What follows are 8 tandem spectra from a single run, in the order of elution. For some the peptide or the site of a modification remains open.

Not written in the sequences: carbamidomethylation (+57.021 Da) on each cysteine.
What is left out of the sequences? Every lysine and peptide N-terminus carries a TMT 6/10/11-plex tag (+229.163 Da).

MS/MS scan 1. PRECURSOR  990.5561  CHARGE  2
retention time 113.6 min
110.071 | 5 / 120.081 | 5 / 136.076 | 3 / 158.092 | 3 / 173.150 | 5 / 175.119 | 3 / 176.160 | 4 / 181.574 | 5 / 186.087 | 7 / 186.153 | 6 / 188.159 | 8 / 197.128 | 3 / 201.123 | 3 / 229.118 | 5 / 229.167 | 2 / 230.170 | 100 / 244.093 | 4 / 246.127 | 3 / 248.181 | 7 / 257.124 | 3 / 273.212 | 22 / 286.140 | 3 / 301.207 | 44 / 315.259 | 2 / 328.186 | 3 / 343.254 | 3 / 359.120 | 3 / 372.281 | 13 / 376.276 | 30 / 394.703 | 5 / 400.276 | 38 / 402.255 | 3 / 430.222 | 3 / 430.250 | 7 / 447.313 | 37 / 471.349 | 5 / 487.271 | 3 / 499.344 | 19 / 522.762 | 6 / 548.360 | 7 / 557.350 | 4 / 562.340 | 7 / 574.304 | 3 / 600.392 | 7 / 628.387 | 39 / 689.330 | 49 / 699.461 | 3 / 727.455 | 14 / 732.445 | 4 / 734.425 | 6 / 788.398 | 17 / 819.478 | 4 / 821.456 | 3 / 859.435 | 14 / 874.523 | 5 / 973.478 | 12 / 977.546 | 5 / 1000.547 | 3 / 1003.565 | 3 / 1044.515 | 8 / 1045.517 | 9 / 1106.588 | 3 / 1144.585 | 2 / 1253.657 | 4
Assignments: 120.081 (imm(F)) | 201.123 (int(VQ(+0.98)-28)) | 229.118 (int(VQ(+0.98))) | 230.170 (whole tag) | 273.212 (a1) | 286.140 (int(GID)) | 301.207 (b1) | 328.186 (int(VVQ(+0.98))) | 372.281 (a2) | 376.276 (y1) | 400.276 (b2) | 447.313 (y2) | 471.349 (a3) | 499.344 (b3) | 562.340 (y3) | 600.392 (a4) | 628.387 (b4) | 699.461 (a5) | 727.455 (b5) | 732.445 (y5) | 819.478 (y6) | 874.523 (b6) | 977.546 (y8) | 1003.565 (b7) | 1106.588 (y9) | 1253.657 (y10)
Proposed peptides: {"AVVQ(+0.98)VFEGTSGIDAK": "99%"}

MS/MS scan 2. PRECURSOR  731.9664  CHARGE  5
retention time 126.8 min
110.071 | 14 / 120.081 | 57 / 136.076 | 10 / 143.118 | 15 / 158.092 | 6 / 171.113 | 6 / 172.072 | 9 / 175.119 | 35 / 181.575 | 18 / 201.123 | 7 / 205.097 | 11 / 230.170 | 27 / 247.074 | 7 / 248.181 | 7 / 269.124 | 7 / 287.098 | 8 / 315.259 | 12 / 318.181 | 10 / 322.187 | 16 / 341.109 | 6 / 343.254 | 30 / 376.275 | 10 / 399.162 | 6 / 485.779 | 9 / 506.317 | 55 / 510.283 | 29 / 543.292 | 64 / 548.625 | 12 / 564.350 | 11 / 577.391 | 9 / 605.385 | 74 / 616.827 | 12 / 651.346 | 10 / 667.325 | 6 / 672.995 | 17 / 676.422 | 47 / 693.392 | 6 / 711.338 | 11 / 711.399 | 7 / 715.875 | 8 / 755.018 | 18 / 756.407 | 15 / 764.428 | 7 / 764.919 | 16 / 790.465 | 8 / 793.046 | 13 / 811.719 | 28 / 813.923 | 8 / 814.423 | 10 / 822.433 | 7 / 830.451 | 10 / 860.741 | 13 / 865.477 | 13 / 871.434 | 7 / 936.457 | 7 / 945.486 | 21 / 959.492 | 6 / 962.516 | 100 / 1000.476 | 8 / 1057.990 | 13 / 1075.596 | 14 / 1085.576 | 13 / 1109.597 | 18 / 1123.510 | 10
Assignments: 110.071 (imm(H)) | 120.081 (imm(F)) | 136.076 (imm(Y)) | 143.118 (int(VA-28)) | 158.092 (y1-17) | 171.113 (int(VA)) | 172.072 (int(NG)) | 175.119 (y1) | 205.097 (int(FG)) | 230.170 (whole tag) | 247.074 (int(MD)) | 287.098 (int(NGD)) | 315.259 (a1) | 318.181 (int(LFG)) | 343.254 (b1) | 506.317 (b2) | 510.283 (y12^3) | 548.625 (y13^3) | 564.350 (y4) | 577.391 (a3) | 605.385 (b3) | 672.995 (y16^3) | 676.422 (b4) | 693.392 (y5) | 711.338 (y17^3) | 755.018 (y18^3) | 756.407 (y12-17^2) | 764.919 (y12^2) | 790.465 (b5) | 811.719 (y20^3) | 813.923 (y13-17^2) | 814.423 (y13-17^2 isotope) | 822.433 (y13^2) | 830.451 (y6) | 860.741 (y21^3) | 871.434 (y14-17^2) | 945.486 (b7-17) | 959.492 (y7) | 962.516 (b7) | 1000.476 (y16-17^2) | 1057.990 (y17-17^2) | 1075.596 (b8) | 1123.510 (y18-17^2)
Proposed peptides: {"IYVANGDLFGLMDEEDDGSRIREHELLYR as its M+1 isotope": "99%"}

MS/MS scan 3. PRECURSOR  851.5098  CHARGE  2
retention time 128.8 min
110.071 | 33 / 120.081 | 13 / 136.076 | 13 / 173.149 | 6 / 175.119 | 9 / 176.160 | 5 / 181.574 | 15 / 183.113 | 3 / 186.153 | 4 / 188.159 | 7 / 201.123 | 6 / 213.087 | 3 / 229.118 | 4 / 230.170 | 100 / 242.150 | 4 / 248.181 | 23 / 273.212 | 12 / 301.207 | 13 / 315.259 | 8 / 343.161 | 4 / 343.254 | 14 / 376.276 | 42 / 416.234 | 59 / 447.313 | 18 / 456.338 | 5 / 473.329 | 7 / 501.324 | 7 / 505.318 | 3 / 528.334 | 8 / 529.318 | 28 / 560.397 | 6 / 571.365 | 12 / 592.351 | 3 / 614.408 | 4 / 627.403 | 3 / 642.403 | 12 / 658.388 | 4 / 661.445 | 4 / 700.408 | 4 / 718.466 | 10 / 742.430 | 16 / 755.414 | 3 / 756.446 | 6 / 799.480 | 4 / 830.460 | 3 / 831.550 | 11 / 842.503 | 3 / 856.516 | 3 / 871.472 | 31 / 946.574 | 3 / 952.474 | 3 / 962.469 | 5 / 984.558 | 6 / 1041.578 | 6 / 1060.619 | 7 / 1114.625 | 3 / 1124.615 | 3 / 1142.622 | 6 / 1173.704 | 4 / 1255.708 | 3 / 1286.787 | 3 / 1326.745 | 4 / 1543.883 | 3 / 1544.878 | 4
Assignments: 201.123 (int(DL-28)) | 229.118 (int(DL)) | 230.170 (whole tag) | 273.212 (a1) | 301.207 (b1) | 343.161 (int(INN(+0.98))) | 376.276 (y1) | 416.234 (b2) | 447.313 (y2) | 501.324 (a3) | 529.318 (b3) | 560.397 (y3) | 614.408 (a4) | 642.403 (b4) | 661.445 (y4) | 718.466 (y5) | 756.446 (b5) | 831.550 (y6) | 842.503 (prec-18^2) | 871.472 (b6) | 946.574 (y7) | 984.558 (b7) | 1041.578 (b8) | 1060.619 (y8) | 1114.625 (a9) | 1124.615 (b9-18) | 1142.622 (b9) | 1173.704 (y9) | 1255.708 (b10) | 1286.787 (y10) | 1326.745 (b11)
Proposed peptides: {"ADLINN(+0.98)LGTIAK": "99%"}

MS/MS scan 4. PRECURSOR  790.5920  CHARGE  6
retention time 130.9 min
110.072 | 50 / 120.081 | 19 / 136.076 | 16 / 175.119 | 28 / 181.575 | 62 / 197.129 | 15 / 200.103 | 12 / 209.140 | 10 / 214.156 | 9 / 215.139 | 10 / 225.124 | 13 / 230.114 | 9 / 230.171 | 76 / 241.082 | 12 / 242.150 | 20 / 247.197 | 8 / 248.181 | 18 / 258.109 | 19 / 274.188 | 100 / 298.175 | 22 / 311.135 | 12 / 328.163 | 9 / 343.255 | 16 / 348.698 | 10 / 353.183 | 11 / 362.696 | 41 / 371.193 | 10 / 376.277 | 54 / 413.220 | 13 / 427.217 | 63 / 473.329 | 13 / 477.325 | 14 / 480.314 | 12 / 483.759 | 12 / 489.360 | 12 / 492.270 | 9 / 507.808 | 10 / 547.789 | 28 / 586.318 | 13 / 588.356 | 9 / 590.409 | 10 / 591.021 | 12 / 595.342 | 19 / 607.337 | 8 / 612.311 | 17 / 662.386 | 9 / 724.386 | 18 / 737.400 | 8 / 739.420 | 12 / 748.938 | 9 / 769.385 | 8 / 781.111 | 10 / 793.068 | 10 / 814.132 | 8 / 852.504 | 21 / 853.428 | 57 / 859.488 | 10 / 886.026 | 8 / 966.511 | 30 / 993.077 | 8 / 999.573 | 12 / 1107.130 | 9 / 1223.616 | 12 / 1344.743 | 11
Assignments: 110.072 (imm(H)) | 175.119 (y1) | 197.129 (int(LT-18)) | 200.103 (int(QA)) | 214.156 (int(IQ-28)) | 215.139 (int(LT)) | 230.114 (int(QE-28)) | 230.171 (whole tag) | 242.150 (int(IQ)) | 258.109 (int(QE)) | 274.188 (y2) | 298.175 (b3^2) | 328.163 (int(QAQ)) | 343.255 (b1) | 353.183 (int(EIQ-18)) | 362.696 (b4^2) | 371.193 (int(EIQ)) | 427.217 (b5^2) | 480.314 (b2) | 483.759 (b6^2) | 507.808 (y9^2) | 547.789 (b7^2) | 595.342 (b3) | 612.311 (b8^2) | 724.386 (b4) | 853.428 (b5) | 859.488 (y21^3) | 966.511 (b6) | 1223.616 (b8)
Proposed peptides: {"LHDEEIQELQAQIQEQHVQIDVDVSKPDLTAALRDVR as its M+1 isotope": "85%", "anything else": "15%"}

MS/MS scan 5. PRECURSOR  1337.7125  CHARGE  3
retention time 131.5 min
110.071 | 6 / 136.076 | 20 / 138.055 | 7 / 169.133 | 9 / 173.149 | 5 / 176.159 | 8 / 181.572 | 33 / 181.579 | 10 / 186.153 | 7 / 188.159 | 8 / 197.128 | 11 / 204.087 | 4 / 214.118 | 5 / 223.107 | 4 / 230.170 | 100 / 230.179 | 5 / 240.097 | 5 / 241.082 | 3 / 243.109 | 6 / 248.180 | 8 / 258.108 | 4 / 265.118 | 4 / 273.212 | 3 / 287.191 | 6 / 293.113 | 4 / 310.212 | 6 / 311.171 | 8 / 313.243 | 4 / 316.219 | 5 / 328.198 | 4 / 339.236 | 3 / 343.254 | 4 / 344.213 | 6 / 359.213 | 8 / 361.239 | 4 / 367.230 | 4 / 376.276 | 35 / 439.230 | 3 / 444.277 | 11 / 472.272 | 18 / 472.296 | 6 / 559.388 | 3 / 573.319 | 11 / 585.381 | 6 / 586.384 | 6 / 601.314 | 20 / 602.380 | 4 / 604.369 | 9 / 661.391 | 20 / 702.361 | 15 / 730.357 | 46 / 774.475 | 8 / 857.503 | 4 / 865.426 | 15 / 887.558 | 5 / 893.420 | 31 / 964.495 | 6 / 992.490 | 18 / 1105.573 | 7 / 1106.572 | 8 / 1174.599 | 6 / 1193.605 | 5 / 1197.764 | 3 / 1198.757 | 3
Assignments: 136.076 (imm(Y)) | 169.133 (int(PV-28)) | 197.128 (int(PV)) | 214.118 (int(VN)) | 230.170 (whole tag) | 240.097 (int(QE-18)) | 243.109 (int(NQ)) | 258.108 (int(QE)) | 265.118 (int(YT)) | 287.191 (b1) | 293.113 (int(EY)) | 310.212 (int(PVI)) | 311.171 (int(PVN)) | 316.219 (a2) | 344.213 (b2) | 376.276 (y1) | 439.230 (int(PVNQ)) | 472.272 (b3) | 573.319 (a4) | 601.314 (b4) | 604.369 (y3) | 661.391 (y4) | 702.361 (a5) | 730.357 (b5) | 774.475 (y5) | 857.503 (y13-17^2) | 865.426 (a6) | 887.558 (y6) | 893.420 (b6) | 964.495 (a7) | 992.490 (b7) | 1105.573 (b8) | 1106.572 (b8 isotope) | 1174.599 (b9-18)
Proposed peptides: {"GGQEEYVLSYEPVNQQEVNYTRPVIILGPMK as its M+2 isotope": "90%"}

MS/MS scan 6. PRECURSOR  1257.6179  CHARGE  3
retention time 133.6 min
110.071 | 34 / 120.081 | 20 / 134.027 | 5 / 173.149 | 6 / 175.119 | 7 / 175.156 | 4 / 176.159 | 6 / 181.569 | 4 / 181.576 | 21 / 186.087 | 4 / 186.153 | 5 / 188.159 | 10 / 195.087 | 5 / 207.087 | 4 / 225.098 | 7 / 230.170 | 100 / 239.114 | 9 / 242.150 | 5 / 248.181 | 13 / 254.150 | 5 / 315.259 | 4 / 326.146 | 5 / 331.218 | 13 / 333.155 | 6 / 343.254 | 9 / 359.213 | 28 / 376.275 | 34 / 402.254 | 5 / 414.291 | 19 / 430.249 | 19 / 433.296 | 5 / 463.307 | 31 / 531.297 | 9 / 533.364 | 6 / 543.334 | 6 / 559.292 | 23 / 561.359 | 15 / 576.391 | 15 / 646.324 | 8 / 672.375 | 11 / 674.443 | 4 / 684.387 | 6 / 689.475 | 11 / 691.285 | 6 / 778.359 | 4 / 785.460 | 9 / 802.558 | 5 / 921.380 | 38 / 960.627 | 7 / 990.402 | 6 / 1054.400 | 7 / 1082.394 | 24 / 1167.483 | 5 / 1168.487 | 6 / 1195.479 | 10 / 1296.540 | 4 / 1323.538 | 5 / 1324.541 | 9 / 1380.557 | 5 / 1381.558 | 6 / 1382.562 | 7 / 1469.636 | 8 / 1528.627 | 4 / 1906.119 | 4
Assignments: 110.071 (imm(H)) | 120.081 (imm(F)) | 207.087 (int(HS-18)) | 225.098 (int(HS)) | 230.170 (whole tag) | 239.114 (int(TH)) | 242.150 (int(QL)) | 326.146 (int(THS)) | 331.218 (a1) | 333.155 (int(GFQ)) | 359.213 (b1) | 376.275 (y1) | 402.254 (a2) | 430.249 (b2) | 463.307 (y2) | 531.297 (a3) | 559.292 (b3) | 576.391 (y3) | 646.324 (b4) | 689.475 (y4) | 802.558 (y5) | 921.380 (b6) | 960.627 (y7) | 1323.538 (b9) | 1380.557 (b10) | 1381.558 (b10 isotope) | 1382.562 (b10 2nd isotope)
Proposed peptides: {"EAESCDCLQ(+0.98)GFQLTHSLGGGTGSGMGTLLISK": "55%", "anything else": "45%"}

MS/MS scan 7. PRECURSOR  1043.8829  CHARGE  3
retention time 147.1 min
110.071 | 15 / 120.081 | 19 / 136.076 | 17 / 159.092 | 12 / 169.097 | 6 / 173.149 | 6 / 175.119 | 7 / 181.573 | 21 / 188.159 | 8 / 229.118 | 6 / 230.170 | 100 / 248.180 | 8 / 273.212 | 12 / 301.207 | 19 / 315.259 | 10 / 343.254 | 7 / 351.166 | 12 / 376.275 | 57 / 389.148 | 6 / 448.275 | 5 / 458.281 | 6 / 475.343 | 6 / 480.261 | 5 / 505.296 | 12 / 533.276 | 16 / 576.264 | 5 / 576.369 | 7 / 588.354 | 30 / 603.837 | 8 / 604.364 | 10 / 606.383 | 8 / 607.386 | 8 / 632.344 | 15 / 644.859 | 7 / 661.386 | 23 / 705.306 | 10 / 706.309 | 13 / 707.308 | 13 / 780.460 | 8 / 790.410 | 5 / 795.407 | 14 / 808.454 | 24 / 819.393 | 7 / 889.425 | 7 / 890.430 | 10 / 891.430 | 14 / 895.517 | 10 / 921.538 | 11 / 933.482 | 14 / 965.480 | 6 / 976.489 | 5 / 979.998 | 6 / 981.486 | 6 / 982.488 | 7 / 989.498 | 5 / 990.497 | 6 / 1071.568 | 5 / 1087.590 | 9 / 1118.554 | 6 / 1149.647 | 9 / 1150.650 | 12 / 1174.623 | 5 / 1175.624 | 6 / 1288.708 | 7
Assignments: 120.081 (imm(F)) | 136.076 (imm(Y)) | 230.170 (whole tag) | 273.212 (a1) | 301.207 (b1) | 376.275 (y1) | 448.275 (b2) | 505.296 (b3) | 576.369 (a4) | 604.364 (b4) | 661.386 (b5) | 780.460 (a6) | 808.454 (b6) | 921.538 (b7) | 981.486 (y15-18^2) | 990.497 (y15^2) | 1087.590 (y7) | 1149.647 (b9) | 1150.650 (b9 isotope) | 1174.623 (y8) | 1175.624 (y8 isotope)
Proposed peptides: {"AFGVGFILDYGVEEDLSPEEAERK as its M+1 isotope": "90%"}

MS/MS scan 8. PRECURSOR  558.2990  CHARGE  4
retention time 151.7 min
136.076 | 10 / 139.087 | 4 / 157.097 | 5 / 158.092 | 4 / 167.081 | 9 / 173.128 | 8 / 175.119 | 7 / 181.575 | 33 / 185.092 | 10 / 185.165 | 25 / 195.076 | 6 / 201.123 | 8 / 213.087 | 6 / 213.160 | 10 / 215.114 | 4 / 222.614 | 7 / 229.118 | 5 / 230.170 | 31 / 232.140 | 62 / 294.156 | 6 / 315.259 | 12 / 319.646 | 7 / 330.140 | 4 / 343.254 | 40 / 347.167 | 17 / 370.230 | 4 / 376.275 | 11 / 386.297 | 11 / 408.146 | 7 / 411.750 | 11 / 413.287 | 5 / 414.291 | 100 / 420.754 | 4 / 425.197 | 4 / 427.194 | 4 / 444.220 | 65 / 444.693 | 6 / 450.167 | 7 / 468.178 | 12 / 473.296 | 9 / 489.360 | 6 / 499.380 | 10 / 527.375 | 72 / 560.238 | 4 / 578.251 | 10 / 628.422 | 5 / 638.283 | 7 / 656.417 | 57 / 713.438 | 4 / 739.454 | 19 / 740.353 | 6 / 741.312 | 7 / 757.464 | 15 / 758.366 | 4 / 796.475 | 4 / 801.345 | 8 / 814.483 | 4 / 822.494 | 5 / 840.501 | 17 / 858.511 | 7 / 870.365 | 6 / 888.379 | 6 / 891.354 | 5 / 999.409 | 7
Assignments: -
Proposed peptides: no peptide assigned

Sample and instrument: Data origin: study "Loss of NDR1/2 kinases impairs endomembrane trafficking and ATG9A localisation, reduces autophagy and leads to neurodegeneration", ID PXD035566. The sample was prepared from Mus musculus. The sample: strain: C57BL/6J background; material: hippocampus; time: postnatal day 20; extract: total proteome (phospho-enrichment flow-through), high-pH reversed-phase fraction; tmt mix: 5 control and 5 Ndr1/2 double knockout hippocampi; fraction: high-pH fraction 4. Digestion of the proteins employed trypsin. Mass spectrometer: Orbitrap Eclipse. Fragmentation method: HCD.